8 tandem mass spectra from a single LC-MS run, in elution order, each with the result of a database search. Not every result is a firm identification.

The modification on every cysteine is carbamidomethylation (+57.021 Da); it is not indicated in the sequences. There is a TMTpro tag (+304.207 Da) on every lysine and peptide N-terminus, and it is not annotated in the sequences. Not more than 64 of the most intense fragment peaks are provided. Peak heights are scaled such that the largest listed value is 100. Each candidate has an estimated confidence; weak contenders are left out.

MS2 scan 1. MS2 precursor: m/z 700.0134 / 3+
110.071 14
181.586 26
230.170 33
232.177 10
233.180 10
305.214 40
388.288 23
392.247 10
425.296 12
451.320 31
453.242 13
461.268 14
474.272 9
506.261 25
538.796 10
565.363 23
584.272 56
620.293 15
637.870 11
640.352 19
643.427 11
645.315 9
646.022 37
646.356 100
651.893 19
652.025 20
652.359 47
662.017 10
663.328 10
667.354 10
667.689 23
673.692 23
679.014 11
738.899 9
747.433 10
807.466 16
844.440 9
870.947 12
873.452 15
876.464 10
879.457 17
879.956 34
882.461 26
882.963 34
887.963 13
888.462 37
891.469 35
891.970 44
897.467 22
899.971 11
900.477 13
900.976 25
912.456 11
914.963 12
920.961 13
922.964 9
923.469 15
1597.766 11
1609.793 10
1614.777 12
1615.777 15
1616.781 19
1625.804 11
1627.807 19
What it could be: {"SS[Phospho]SDRNM[Oxidation]INQNK": "favoured", "SSS[Phospho]DRNM[Oxidation]INQNK": "outside chance"}
Assignments, assuming the first:
110.071 14 n/a
181.586 26 n/a
230.170 33 n/a
232.177 10 n/a
233.180 10 n/a
305.214 40 cleaved tag
388.288 23 n/a
392.247 10 b1
425.296 12 n/a
451.320 31 y1
453.242 13 n/a
461.268 14 b2-H3PO4
474.272 9 n/a
506.261 25 n/a
538.796 10 n/a
565.363 23 y2
584.272 56 n/a
620.293 15 n/a
637.870 11 n/a
640.352 19 n/a
643.427 11 n/a
645.315 9 n/a
646.022 37 n/a
646.356 100 n/a
651.893 19 n/a
652.025 20 n/a
652.359 47 n/a
662.017 10 n/a
663.328 10 b4-H3PO4
667.354 10 p-H3PO4+++
667.689 23 p-H3PO4+++ M+1
673.692 23 n/a
679.014 11 n/a
738.899 9 n/a
747.433 10 n/a
807.466 16 y4
844.440 9 n/a
870.947 12 n/a
873.452 15 n/a
876.464 10 n/a
879.457 17 n/a
879.956 34 n/a
882.461 26 n/a
882.963 34 n/a
887.963 13 n/a
888.462 37 n/a
891.469 35 n/a
891.970 44 n/a
897.467 22 n/a
899.971 11 n/a
900.477 13 n/a
900.976 25 n/a
912.456 11 n/a
914.963 12 n/a
920.961 13 n/a
922.964 9 n/a
923.469 15 n/a
1597.766 11 n/a
1609.793 10 n/a
1614.777 12 n/a
1615.777 15 n/a
1616.781 19 n/a
1625.804 11 n/a
1627.807 19 n/a

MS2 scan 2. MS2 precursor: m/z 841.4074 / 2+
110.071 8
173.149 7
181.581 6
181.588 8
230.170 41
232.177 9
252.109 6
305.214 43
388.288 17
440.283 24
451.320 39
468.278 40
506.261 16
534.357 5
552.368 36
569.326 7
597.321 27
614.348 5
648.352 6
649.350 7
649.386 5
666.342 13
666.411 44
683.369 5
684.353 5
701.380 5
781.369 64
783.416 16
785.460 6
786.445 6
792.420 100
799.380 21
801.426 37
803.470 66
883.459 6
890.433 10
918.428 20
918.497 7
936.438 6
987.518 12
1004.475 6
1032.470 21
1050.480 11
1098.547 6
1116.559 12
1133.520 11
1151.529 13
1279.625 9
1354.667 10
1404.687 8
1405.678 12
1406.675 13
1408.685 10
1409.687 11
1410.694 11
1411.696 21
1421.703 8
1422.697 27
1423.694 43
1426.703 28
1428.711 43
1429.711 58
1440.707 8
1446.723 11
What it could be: {"YES[Phospho]DHNTK": "secure"}
Molecular formula: C57[13C]14H111N14[15N]4O26P
Theoretical neutral mass: 1680.8006 Da
Bonds covered: 7 of 7
Assignments:
110.071 8 H immonium
173.149 7 n/a
181.581 6 n/a
181.588 8 n/a
230.170 41 n/a
232.177 9 n/a
252.109 6 int(HN)
305.214 43 cleaved tag
388.288 17 n/a
440.283 24 a1
451.320 39 y1
468.278 40 b1
506.261 16 n/a
534.357 5 y2-H2O
552.368 36 y2
569.326 7 a2
597.321 27 b2
614.348 5 n/a
648.352 6 n/a
649.350 7 n/a
649.386 5 y3-NH3
666.342 13 b3-H3PO4
666.411 44 y3
683.369 5 n/a
684.353 5 n/a
701.380 5 n/a
781.369 64 b4-H3PO4
783.416 16 n/a
785.460 6 y4-H2O
786.445 6 y4-NH3
792.420 100 p-H3PO4++
799.380 21 n/a
801.426 37 n/a
803.470 66 y4
883.459 6 n/a
890.433 10 n/a
918.428 20 b5-H3PO4
918.497 7 y5
936.438 6 n/a
987.518 12 y6-H3PO4
1004.475 6 n/a
1032.470 21 b6-H3PO4
1050.480 11 n/a
1098.547 6 n/a
1116.559 12 y7-H3PO4
1133.520 11 b7-H3PO4
1151.529 13 n/a
1279.625 9 n/a
1354.667 10 n/a
1404.687 8 n/a
1405.678 12 n/a
1406.675 13 n/a
1408.685 10 n/a
1409.687 11 n/a
1410.694 11 n/a
1411.696 21 n/a
1421.703 8 n/a
1422.697 27 n/a
1423.694 43 n/a
1426.703 28 n/a
1428.711 43 n/a
1429.711 58 n/a
1440.707 8 n/a
1446.723 11 n/a

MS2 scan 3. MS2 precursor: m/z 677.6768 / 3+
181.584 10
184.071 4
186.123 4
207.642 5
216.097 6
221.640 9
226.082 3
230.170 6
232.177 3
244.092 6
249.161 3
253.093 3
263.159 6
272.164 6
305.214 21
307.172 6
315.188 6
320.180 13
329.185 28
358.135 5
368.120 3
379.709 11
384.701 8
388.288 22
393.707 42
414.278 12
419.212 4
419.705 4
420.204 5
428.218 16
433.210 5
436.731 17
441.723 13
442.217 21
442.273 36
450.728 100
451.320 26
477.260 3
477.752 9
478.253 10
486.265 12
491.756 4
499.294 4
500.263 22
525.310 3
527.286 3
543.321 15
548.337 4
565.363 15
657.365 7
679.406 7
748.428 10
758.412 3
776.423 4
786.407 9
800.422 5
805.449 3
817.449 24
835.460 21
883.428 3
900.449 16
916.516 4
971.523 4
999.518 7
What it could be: {"HTNENVVSS[Phospho]NNK": "favoured", "HTNENVVS[Phospho]SNNK": "outside chance"}
Assignments, assuming the first:
181.584 10 n/a
184.071 4 n/a
186.123 4 n/a
207.642 5 n/a
216.097 6 int(TN)
221.640 9 b1++
226.082 3 int(NE-H2O)
230.170 6 n/a
232.177 3 n/a
244.092 6 int(NE)
249.161 3 n/a
253.093 3 n/a
263.159 6 b2-H2O++
272.164 6 b2++
305.214 21 cleaved tag
307.172 6 n/a
315.188 6 n/a
320.180 13 b3-H2O++
329.185 28 b3++
358.135 5 int(NEN)
368.120 3 n/a
379.709 11 n/a
384.701 8 b4-H2O++
388.288 22 n/a
393.707 42 b4++
414.278 12 a1
419.212 4 n/a
419.705 4 n/a
420.204 5 n/a
428.218 16 n/a
433.210 5 n/a
436.731 17 n/a
441.723 13 b5-H2O++
442.217 21 b5-NH3++
442.273 36 b1
450.728 100 b5++
451.320 26 y1
477.260 3 n/a
477.752 9 n/a
478.253 10 n/a
486.265 12 n/a
491.756 4 n/a
499.294 4 n/a
500.263 22 b6++
525.310 3 b2-H2O
527.286 3 n/a
543.321 15 b2
548.337 4 y2-NH3
565.363 15 y2
657.365 7 b3
679.406 7 y3
748.428 10 y4-H3PO4
758.412 3 a4
776.423 4 n/a
786.407 9 b4
800.422 5 n/a
805.449 3 n/a
817.449 24 n/a
835.460 21 y5-H3PO4
883.428 3 b5-NH3
900.449 16 b5
916.516 4 n/a
971.523 4 a6
999.518 7 b6

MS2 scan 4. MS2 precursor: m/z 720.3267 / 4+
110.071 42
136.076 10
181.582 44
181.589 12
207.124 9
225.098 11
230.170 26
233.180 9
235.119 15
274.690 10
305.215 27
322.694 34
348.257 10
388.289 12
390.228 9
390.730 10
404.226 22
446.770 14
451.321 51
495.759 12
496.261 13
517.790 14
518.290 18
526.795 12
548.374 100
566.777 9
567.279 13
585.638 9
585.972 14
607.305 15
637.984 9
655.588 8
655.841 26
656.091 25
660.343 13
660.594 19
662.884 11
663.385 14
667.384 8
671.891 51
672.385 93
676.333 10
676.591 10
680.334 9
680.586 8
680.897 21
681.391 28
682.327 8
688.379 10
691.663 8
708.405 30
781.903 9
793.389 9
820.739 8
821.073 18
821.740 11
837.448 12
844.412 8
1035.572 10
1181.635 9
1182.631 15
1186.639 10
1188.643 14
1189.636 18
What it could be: {"RNS[Phospho]YINPHS[Phospho]HSM[Oxidation]HECPK": "favoured", "RNS[Phospho]YINPHSHS[Phospho]M[Oxidation]HECPK": "outside chance"}
Assignments, assuming the first:
110.071 42 H immonium
136.076 10 Y immonium
181.582 44 n/a
181.589 12 n/a
207.124 9 n/a
225.098 11 n/a
230.170 26 n/a
233.180 9 n/a
235.119 15 n/a
274.690 10 y2++
305.215 27 cleaved tag
322.694 34 b3-H3PO4++
348.257 10 n/a
388.289 12 n/a
390.228 9 n/a
390.730 10 n/a
404.226 22 b4-H3PO4++
446.770 14 n/a
451.321 51 y1
495.759 12 n/a
496.261 13 n/a
517.790 14 b6-H3PO4++
518.290 18 b6-H3PO4++ M+1
526.795 12 n/a
548.374 100 y2
566.777 9 b6++
567.279 13 n/a
585.638 9 n/a
585.972 14 n/a
607.305 15 n/a
637.984 9 n/a
655.588 8 n/a
655.841 26 n/a
656.091 25 n/a
660.343 13 n/a
660.594 19 n/a
662.884 11 n/a
663.385 14 n/a
667.384 8 n/a
671.891 51 n/a
672.385 93 n/a
676.333 10 n/a
676.591 10 n/a
680.334 9 n/a
680.586 8 n/a
680.897 21 n/a
681.391 28 n/a
682.327 8 n/a
688.379 10 n/a
691.663 8 n/a
708.405 30 y3
781.903 9 n/a
793.389 9 n/a
820.739 8 n/a
821.073 18 n/a
821.740 11 n/a
837.448 12 y4
844.412 8 n/a
1035.572 10 n/a
1181.635 9 n/a
1182.631 15 n/a
1186.639 10 n/a
1188.643 14 n/a
1189.636 18 n/a

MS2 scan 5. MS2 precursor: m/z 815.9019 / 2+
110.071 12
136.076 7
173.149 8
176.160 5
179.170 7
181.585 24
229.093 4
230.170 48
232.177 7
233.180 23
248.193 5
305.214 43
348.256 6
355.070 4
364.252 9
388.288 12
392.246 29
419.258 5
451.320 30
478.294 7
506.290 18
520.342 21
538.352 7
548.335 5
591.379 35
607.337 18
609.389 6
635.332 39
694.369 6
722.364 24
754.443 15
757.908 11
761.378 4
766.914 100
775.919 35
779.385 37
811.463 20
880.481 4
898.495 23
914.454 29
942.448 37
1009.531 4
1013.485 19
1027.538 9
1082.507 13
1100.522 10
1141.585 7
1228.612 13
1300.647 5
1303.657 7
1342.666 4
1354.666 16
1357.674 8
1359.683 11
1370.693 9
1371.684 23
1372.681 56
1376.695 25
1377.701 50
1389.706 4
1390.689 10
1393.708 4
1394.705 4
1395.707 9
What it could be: {"SNESGYAS[Phospho]K": "secure"}
Molecular formula: C54[13C]14H110N13[15N]4O26P
Theoretical neutral mass: 1629.7897 Da
Bonds covered: 8 of 8
Assignments:
110.071 12 n/a
136.076 7 Y immonium
173.149 8 n/a
176.160 5 n/a
179.170 7 n/a
181.585 24 n/a
229.093 4 n/a
230.170 48 n/a
232.177 7 n/a
233.180 23 n/a
248.193 5 n/a
305.214 43 cleaved tag
348.256 6 n/a
355.070 4 n/a
364.252 9 a1
388.288 12 n/a
392.246 29 b1
419.258 5 n/a
451.320 30 y1
478.294 7 a2
506.290 18 b2
520.342 21 y2-H3PO4
538.352 7 n/a
548.335 5 n/a
591.379 35 y3-H3PO4
607.337 18 a3
609.389 6 n/a
635.332 39 b3
694.369 6 a4
722.364 24 b4
754.443 15 y4-H3PO4
757.908 11 n/a
761.378 4 b5-H2O
766.914 100 p-H3PO4++
775.919 35 n/a
779.385 37 b5
811.463 20 y5-H3PO4
880.481 4 n/a
898.495 23 y6-H3PO4
914.454 29 a6
942.448 37 b6
1009.531 4 n/a
1013.485 19 b7
1027.538 9 y7-H3PO4
1082.507 13 b8-H3PO4
1100.522 10 n/a
1141.585 7 y8-H3PO4
1228.612 13 n/a
1300.647 5 n/a
1303.657 7 n/a
1342.666 4 n/a
1354.666 16 n/a
1357.674 8 n/a
1359.683 11 n/a
1370.693 9 n/a
1371.684 23 n/a
1372.681 56 n/a
1376.695 25 n/a
1377.701 50 n/a
1389.706 4 n/a
1390.689 10 n/a
1393.708 4 n/a
1394.705 4 n/a
1395.707 9 n/a

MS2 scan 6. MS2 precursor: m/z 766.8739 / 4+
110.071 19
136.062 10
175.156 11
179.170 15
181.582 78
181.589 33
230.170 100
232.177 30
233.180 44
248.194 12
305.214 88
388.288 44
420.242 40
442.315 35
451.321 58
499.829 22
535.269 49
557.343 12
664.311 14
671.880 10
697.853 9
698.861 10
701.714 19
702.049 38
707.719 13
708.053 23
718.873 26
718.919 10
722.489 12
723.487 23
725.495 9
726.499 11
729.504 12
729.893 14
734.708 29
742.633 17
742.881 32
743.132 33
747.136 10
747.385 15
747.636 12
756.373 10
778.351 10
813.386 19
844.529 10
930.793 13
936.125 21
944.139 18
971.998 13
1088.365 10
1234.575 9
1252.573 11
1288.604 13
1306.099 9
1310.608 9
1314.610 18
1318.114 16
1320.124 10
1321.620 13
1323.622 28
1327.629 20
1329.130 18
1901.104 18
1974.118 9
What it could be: {"DDENKS[Phospho]DDDNDDDKK": "secure"}
Molecular formula: C98[13C]28H203N24[15N]8O52P
Theoretical neutral mass: 3063.4664 Da
Bonds covered: 9 of 14
Assignments:
110.071 19 n/a
136.062 10 n/a
175.156 11 n/a
179.170 15 n/a
181.582 78 n/a
181.589 33 n/a
230.170 100 n/a
232.177 30 n/a
233.180 44 n/a
248.194 12 n/a
305.214 88 cleaved tag
388.288 44 n/a
420.242 40 b1
442.315 35 y2++
451.321 58 y1
499.829 22 y3++
535.269 49 b2
557.343 12 y4++
664.311 14 b3
671.880 10 y6++
697.853 9 b7-H3PO4++
698.861 10 n/a
701.714 19 n/a
702.049 38 n/a
707.719 13 n/a
708.053 23 n/a
718.873 26 n/a
718.919 10 n/a
722.489 12 n/a
723.487 23 n/a
725.495 9 n/a
726.499 11 n/a
729.504 12 n/a
729.893 14 n/a
734.708 29 n/a
742.633 17 n/a
742.881 32 n/a
743.132 33 n/a
747.136 10 n/a
747.385 15 n/a
747.636 12 n/a
756.373 10 n/a
778.351 10 b4
813.386 19 n/a
844.529 10 n/a
930.793 13 n/a
936.125 21 n/a
944.139 18 n/a
971.998 13 n/a
1088.365 10 n/a
1234.575 9 n/a
1252.573 11 n/a
1288.604 13 n/a
1306.099 9 n/a
1310.608 9 n/a
1314.610 18 y14-NH3++
1318.114 16 n/a
1320.124 10 n/a
1321.620 13 n/a
1323.622 28 n/a
1327.629 20 n/a
1329.130 18 n/a
1901.104 18 n/a
1974.118 9 n/a

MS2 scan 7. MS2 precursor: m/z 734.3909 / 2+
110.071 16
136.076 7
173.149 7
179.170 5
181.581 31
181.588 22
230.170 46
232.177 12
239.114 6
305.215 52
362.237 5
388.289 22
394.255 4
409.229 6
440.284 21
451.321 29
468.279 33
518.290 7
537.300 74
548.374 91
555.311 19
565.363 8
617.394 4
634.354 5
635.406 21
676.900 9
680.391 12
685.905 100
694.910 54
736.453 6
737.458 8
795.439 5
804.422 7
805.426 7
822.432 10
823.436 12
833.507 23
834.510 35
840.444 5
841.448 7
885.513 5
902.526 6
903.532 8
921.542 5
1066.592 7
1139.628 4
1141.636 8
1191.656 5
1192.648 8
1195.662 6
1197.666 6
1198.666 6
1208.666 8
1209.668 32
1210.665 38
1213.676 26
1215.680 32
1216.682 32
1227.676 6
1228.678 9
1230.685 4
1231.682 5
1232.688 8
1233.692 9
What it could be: {"YS[Phospho]PTSPK": "secure"}
Molecular formula: C51[13C]14H105N10[15N]4O21P
Theoretical neutral mass: 1466.7667 Da
Bonds covered: 6 of 6
Assignments:
110.071 16 n/a
136.076 7 Y immonium
173.149 7 n/a
179.170 5 n/a
181.581 31 n/a
181.588 22 n/a
230.170 46 n/a
232.177 12 n/a
239.114 6 n/a
305.215 52 cleaved tag
362.237 5 n/a
388.289 22 n/a
394.255 4 n/a
409.229 6 n/a
440.284 21 a1
451.321 29 y1
468.279 33 b1
518.290 7 n/a
537.300 74 b2-H3PO4
548.374 91 y2
555.311 19 n/a
565.363 8 n/a
617.394 4 y3-H2O
634.354 5 b3-H3PO4
635.406 21 y3
676.900 9 n/a
680.391 12 n/a
685.905 100 n/a
694.910 54 n/a
736.453 6 y4
737.458 8 n/a
795.439 5 n/a
804.422 7 n/a
805.426 7 n/a
822.432 10 b5-H3PO4
823.436 12 n/a
833.507 23 y5
834.510 35 n/a
840.444 5 n/a
841.448 7 n/a
885.513 5 n/a
902.526 6 y6-H3PO4
903.532 8 n/a
921.542 5 n/a
1066.592 7 n/a
1139.628 4 n/a
1141.636 8 n/a
1191.656 5 n/a
1192.648 8 n/a
1195.662 6 n/a
1197.666 6 n/a
1198.666 6 n/a
1208.666 8 n/a
1209.668 32 n/a
1210.665 38 n/a
1213.676 26 n/a
1215.680 32 n/a
1216.682 32 n/a
1227.676 6 n/a
1228.678 9 n/a
1230.685 4 n/a
1231.682 5 n/a
1232.688 8 n/a
1233.692 9 n/a

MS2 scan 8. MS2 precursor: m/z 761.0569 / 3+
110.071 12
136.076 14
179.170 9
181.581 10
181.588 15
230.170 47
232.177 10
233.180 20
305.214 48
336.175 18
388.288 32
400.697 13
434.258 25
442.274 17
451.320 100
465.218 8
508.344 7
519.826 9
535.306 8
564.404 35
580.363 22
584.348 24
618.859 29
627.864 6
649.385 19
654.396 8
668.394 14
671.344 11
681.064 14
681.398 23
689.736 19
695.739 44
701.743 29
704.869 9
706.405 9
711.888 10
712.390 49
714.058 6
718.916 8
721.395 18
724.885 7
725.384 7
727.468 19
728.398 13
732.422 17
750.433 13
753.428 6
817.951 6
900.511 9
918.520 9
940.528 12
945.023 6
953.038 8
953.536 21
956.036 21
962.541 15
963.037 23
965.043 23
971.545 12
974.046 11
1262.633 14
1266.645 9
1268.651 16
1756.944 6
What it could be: {"ETKAES[Phospho]VTS[Phospho]EK": "secure"}
Molecular formula: C73[13C]21H162N16[15N]6O37P2
Theoretical neutral mass: 2280.1473 Da
Bonds covered: 6 of 10
Assignments:
110.071 12 n/a
136.076 14 n/a
179.170 9 n/a
181.581 10 n/a
181.588 15 n/a
230.170 47 n/a
232.177 10 n/a
233.180 20 n/a
305.214 48 cleaved tag
336.175 18 n/a
388.288 32 n/a
400.697 13 n/a
434.258 25 b1
442.274 17 n/a
451.320 100 y1
465.218 8 n/a
508.344 7 n/a
519.826 9 b4++
535.306 8 b2
564.404 35 n/a
580.363 22 y2
584.348 24 b5++
618.859 29 b6-H3PO4++
627.864 6 n/a
649.385 19 y3-H3PO4
654.396 8 n/a
668.394 14 b7-H3PO4++
671.344 11 n/a
681.064 14 n/a
681.398 23 n/a
689.736 19 n/a
695.739 44 n/a
701.743 29 n/a
704.869 9 n/a
706.405 9 n/a
711.888 10 n/a
712.390 49 n/a
714.058 6 n/a
718.916 8 b8-H3PO4++
721.395 18 n/a
724.885 7 n/a
725.384 7 n/a
727.468 19 n/a
728.398 13 p-H3PO4+++
732.422 17 n/a
750.433 13 y4-H3PO4
753.428 6 n/a
817.951 6 n/a
900.511 9 n/a
918.520 9 n/a
940.528 12 n/a
945.023 6 n/a
953.038 8 n/a
953.536 21 n/a
956.036 21 n/a
962.541 15 n/a
963.037 23 n/a
965.043 23 n/a
971.545 12 n/a
974.046 11 n/a
1262.633 14 n/a
1266.645 9 n/a
1268.651 16 n/a
1756.944 6 n/a

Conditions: The sample was obtained from Plasmodium falciparum 3D7. Sample conditions: strain: 3D7; material: schizonts; treatment: compound 2 for 2 h then washout for 15 min; extract: phosphopeptides (SMOAC TiO2 and Fe-NTA), high pH reversed-phase fraction; tmt mix: PKG-GFP control, pkg T695A and pkg T695E lines (rapamycin treated), 3 biological x 2 technical replicates; fraction: 4. Protease used: trypsin. The fragmentation method was HCD, and the measurements were made on Orbitrap Eclipse.